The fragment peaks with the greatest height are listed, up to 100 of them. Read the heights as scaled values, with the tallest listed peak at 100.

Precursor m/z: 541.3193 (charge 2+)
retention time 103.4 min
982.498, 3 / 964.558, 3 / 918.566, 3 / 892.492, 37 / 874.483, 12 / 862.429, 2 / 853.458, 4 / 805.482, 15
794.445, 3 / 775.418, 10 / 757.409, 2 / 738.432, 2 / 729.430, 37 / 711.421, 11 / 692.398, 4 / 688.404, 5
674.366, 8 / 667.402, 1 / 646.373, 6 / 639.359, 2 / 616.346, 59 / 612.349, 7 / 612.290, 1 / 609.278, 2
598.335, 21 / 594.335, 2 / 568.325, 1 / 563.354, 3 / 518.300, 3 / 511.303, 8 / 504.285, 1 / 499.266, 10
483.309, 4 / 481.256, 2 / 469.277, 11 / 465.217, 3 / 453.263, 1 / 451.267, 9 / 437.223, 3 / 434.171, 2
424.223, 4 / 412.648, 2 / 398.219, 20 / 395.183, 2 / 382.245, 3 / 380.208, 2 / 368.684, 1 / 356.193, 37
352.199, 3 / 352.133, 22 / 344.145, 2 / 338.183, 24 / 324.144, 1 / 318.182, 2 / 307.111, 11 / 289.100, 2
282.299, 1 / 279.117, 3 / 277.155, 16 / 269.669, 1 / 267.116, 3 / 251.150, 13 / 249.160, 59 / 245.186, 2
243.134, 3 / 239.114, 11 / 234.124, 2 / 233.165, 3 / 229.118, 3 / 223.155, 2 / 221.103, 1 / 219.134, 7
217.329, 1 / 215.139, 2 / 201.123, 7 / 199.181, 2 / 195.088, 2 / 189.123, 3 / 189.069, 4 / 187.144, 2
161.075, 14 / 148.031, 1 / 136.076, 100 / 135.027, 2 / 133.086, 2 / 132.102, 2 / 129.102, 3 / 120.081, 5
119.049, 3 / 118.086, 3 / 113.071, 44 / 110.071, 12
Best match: YLLEKFVAV [confident, 99%]
Precursor mass error: +2.0 ppm; Backbone bonds with an ion: 7 of 8
Labelled peaks: 136.076 (imm Y), 249.160 (a2), 277.155 (b2), 805.482 (y7), 120.081 (imm F), 692.398 (y6), 964.558 (b8), 794.445 (b6), 189.123 (y2), 518.300 (LEKF internal), 118.086 (y1), 563.354 (y5), 918.566 (y8), 318.182 (FVA internal), 504.285 (EKFV internal)
Likely also present: GMYIFLHTV (2+, m/z 540.78): 189.069 (b2), 219.134 (y2), 352.133 (b3), 356.193 (y3), 465.217 (b4), 469.277 (y4), 616.346 (y5), 729.430 (y6), 862.429 (b7), 892.492 (y7)

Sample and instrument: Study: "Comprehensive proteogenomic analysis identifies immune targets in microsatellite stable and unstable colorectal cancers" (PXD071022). Source organism: Homo sapiens. Experimental condition: material: primary tumor tissue (colon); clinical group: colorectal adenocarcinoma; extract: HLA class I peptides (W6/32 immunoprecipitation). Keep in mind that nobody digested this sample with a protease before measuring it. Data acquired on Orbitrap Ascend.